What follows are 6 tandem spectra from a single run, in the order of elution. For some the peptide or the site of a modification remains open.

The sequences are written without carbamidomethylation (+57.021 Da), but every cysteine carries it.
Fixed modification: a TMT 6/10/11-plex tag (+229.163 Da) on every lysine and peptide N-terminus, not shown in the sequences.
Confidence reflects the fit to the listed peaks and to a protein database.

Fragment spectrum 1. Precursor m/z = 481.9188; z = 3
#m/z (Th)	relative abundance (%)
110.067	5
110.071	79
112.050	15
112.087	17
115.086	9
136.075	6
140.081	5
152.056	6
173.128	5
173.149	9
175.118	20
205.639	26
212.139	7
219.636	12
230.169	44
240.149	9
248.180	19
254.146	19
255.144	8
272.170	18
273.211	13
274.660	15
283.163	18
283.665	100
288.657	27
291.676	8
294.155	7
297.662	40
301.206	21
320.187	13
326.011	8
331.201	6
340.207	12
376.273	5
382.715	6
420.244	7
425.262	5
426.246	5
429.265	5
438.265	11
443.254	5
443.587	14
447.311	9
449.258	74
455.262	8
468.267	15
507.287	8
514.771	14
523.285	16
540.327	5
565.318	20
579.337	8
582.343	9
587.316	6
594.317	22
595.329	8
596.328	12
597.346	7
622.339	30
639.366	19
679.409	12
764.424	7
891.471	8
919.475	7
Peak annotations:
- 175.118: y1 +R
- 272.170: y2 +P
- 582.343: y5 +PGR
- 291.676: y5^2+
- 639.366: y6 +G
- 320.187: y6^2+
- 420.244: y8^2+ +SL
- 301.206: b1 +A
- 438.265: b2 +H
- 219.636: b2^2+
- 255.144: y2-NH3
- 468.267: y4-NH3
- 565.318: y5-NH3
- 283.163: y5-NH3^2+
- 622.339: y6-NH3
- 523.285: y10-H3PO4^2+
- 507.287: b3-H3PO4
- 254.146: b3-H3PO4^2+
- 594.317: b4-H3PO4
- 297.662: b4-H3PO4^2+
- 764.424: b6-H3PO4
- 382.715: b6-H3PO4^2+
- 273.211: a1
- 449.258: precursor-H3PO4^3+
- 110.071: immonium H
- 112.087: immonium R-NH3
- 230.169: intact tag
Candidate: AHS[Phospho]SLGPGRPR (0.95)
Bonds covered: 7 of 10
Protein: Phosphatidylinositol polyphosphate 5-phosphatase type IV (INPP5E, Q9NRR6)

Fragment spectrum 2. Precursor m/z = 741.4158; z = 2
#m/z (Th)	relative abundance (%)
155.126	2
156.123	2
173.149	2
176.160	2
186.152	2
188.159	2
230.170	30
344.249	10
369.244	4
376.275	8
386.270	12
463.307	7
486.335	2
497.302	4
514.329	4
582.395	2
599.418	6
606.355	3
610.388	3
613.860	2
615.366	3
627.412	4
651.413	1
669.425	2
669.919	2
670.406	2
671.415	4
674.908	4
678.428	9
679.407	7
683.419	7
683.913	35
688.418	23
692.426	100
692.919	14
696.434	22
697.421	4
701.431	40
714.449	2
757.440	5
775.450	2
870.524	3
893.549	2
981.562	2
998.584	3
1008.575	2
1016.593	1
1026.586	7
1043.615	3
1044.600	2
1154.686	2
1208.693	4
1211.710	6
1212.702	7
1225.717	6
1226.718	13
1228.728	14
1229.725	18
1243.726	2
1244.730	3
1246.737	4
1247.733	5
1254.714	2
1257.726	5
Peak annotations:
- 376.275: y1 +K
- 463.307: y2 +S
- 688.418: y4 +PQ
- 386.270: b1 +R
- 514.329: b2 +Q
- 627.412: b3 +L
- 670.406: y4-H2O
- 757.440: y5-H3PO4
- 870.524: y6-H3PO4
- 998.584: y7-H3PO4
- 497.302: b2-NH3
- 610.388: b3-NH3
- 696.434: b4-H3PO4
- 1008.575: b7-H3PO4
- 486.335: a2
- 599.418: a3
- 692.426: precursor-H3PO4^2+
- 230.170: intact tag
Candidate: RQLS[Phospho]PQSK (0.99)
Bonds covered: 6 of 7
Protein: Zinc finger CCCH domain-containing protein 18 (ZC3H18, Q86VM9)

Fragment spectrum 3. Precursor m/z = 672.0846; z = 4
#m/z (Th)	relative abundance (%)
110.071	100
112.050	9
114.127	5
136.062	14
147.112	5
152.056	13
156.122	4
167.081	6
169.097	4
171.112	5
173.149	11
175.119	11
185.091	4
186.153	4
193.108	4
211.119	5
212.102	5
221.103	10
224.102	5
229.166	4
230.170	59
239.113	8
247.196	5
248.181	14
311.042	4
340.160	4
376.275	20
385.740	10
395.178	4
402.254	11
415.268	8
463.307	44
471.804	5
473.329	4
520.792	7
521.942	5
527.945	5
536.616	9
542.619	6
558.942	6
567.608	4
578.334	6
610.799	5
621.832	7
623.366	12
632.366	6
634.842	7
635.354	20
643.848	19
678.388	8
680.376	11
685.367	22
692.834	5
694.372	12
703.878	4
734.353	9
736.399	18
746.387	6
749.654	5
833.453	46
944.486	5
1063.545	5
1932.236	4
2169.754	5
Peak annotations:
- 376.275: y1 +K
- 463.307: y2 +S
- 578.334: y3 +D
- 635.354: y4 +G
- 736.399: y5 +T
- 833.453: y6 +P
- 1063.545: y8 +TE
- 692.834: b10^2+
- 944.486: y7-H2O
- 385.740: b5-H3PO4^2+
- 643.848: b10-H3PO4^2+
- 694.372: b11-H3PO4^2+
- 734.353: b11-H2O^2+
- 211.119: int. TH-CO
- 221.103: int. TH-H2O
- 239.113: int. TH
- 340.160: int. THT
- 110.071: immonium H
- 230.170: intact tag
Candidate: LT[Phospho]RTSGETTQTHTEPTGDSK (0.40) / LTRTS[Phospho]GETTQTHTEPTGDSK (0.35) / LTRT[Phospho]SGETTQTHTEPTGDSK (0.15)
Protein: Proliferation marker protein Ki-67 (MKI67, P46013)

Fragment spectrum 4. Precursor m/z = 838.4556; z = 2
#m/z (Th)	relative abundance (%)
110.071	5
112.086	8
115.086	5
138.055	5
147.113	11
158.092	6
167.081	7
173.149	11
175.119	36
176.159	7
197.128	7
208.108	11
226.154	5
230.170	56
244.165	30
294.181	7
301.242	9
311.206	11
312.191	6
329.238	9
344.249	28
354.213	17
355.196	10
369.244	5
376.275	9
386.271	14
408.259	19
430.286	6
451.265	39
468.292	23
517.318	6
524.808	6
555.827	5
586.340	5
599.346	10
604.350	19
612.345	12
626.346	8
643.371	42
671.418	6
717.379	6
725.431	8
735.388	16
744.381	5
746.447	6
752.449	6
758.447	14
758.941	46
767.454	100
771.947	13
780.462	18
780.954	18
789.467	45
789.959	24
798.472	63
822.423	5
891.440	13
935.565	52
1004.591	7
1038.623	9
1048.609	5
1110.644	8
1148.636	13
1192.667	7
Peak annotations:
- 175.119: y1 +R
- 468.292: y4 +PPV
- 612.345: y6 +GS
- 725.431: y7 +I
- 935.565: y9 +PI
- 386.271: b1 +R
- 158.092: y1-NH3
- 354.213: y3-NH3
- 451.265: y4-NH3
- 1004.591: y10-H3PO4
- 1192.667: y12-H3PO4
- 643.371: b4-H3PO4
- 1110.644: b9-H3PO4
- 555.827: b9-H3PO4^2+
- 604.350: b10-H3PO4^2+
- 789.467: precursor-H3PO4^2+
- 294.181: int. PPV
- 355.196: int. IGSP
- 112.086: immonium R-NH3
- 230.170: intact tag
Candidate: RSTS[Phospho]PIIGSPPVR (0.98)
Bonds covered: 6 of 12
Protein: Protein PAT1 homolog 1 (PATL1, Q86TB9)

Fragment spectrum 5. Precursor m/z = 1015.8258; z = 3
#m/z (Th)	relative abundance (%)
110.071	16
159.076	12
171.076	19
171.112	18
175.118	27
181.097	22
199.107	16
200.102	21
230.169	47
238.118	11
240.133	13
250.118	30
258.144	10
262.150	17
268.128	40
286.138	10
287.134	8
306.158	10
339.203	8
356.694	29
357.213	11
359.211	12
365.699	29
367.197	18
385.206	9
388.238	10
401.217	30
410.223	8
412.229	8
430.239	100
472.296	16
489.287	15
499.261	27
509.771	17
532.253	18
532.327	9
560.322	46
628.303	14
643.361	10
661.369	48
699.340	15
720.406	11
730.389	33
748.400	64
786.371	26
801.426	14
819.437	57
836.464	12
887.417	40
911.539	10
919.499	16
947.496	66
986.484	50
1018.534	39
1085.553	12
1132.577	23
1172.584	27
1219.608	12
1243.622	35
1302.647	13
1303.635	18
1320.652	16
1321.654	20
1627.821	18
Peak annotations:
- 175.118: y1 +R
- 262.150: y2 +S
- 430.239: y4 +PA
- 388.238: b2 +GT
- 489.287: b3 +T
- 560.322: b4 +A
- 661.369: b5 +T
- 748.400: b6 +S
- 819.437: b7 +A
- 947.496: b8 +Q
- 1018.534: b9 +A
- 1132.577: b10 +N
- 1219.608: b11 +S
- 1320.652: b12 +T
- 412.229: y4-H2O
- 499.261: y5-H3PO4
- 628.303: y6-H3PO4
- 699.340: y7-H3PO4
- 786.371: y8-H3PO4
- 887.417: y9-H3PO4
- 986.484: y10-H3PO4
- 1085.553: y11-H3PO4
- 1172.584: y12-H3PO4
- 1243.622: y13-H3PO4
- 1627.821: y17-H3PO4
- 643.361: b5-H2O
- 730.389: b6-H2O
- 801.426: b7-H2O
- 1302.647: b12-H2O
- 1303.635: b12-NH3
- 532.327: a4
- 720.406: a6
- 919.499: a8
- 159.076: int. SA
- 171.112: int. VA
- 181.097: int. TP-H2O
- 199.107: int. TP
- 200.102: int. AQ
- 240.133: int. SVA-H2O
- 258.144: int. SVA
- 268.128: int. STP-H2O
- 286.138: int. STP
- 287.134: int. SAQ
- 357.213: int. VASV
- 385.206: int. PTSV
- 230.169: intact tag
- 1321.654: b12 iso1
Candidate: GTTATSAQANSTPTSVASVVTSAES[Phospho]PASR (0.99)
Bonds covered: 14 of 28
Protein: Transcriptional repressor p66-alpha (GATAD2A, Q86YP4)

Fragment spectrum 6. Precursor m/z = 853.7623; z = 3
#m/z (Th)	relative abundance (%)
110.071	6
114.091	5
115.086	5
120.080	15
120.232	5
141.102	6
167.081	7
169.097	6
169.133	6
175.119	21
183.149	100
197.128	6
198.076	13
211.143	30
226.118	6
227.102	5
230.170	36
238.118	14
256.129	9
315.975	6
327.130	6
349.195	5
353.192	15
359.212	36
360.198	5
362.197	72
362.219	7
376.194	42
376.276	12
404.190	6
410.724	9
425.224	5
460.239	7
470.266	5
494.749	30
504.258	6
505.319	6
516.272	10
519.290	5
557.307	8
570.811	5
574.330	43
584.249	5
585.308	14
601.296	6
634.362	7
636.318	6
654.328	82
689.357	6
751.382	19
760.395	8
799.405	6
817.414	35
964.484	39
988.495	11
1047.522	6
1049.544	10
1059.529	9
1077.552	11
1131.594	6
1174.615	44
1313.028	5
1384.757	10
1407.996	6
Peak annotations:
- 175.119: y1 +R
- 360.198: y3 +GQ
- 574.330: y5 +TI
- 689.357: y6 +D
- 760.395: y7 +A
- 817.414: y8 +G
- 964.484: y9 +F
- 1174.615: y11 +PL
- 1384.757: y13 +PI
- 359.212: b1 +E
- 585.308: b3 +PE
- 799.405: y8-H2O
- 654.328: b4-H3PO4
- 751.382: b5-H3PO4
- 557.307: a3
- 141.102: int. PA-CO
- 169.097: int. PA
- 183.149: int. PI-CO
- 211.143: int. PI
- 227.102: int. PE
- 238.118: int. PAS-H2O
- 256.129: int. PAS
- 601.296: int. PLFGAD
- 120.080: immonium F
- 230.170: intact tag
Candidate: EPES[Phospho]PPASAPIPLFGADTIGQR (0.99)
Bonds covered: 11 of 21
Protein: Tetratricopeptide repeat protein 28 (TTC28, Q96AY4)

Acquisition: Sample from Homo sapiens. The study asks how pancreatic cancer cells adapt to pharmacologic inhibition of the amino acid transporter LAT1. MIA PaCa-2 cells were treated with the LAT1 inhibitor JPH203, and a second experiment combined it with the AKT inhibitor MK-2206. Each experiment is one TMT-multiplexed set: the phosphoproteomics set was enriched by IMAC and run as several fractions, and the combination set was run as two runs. Cell lysates digested, labelled with tandem mass tags, phosphopeptides enriched by immobilized metal affinity chromatography (stepwise elution fractions); LC-MS/MS on a Q Exactive with MS2-based TMT quantitation. Enzyme used for proteolysis: trypsin. Recorded on Q Exactive.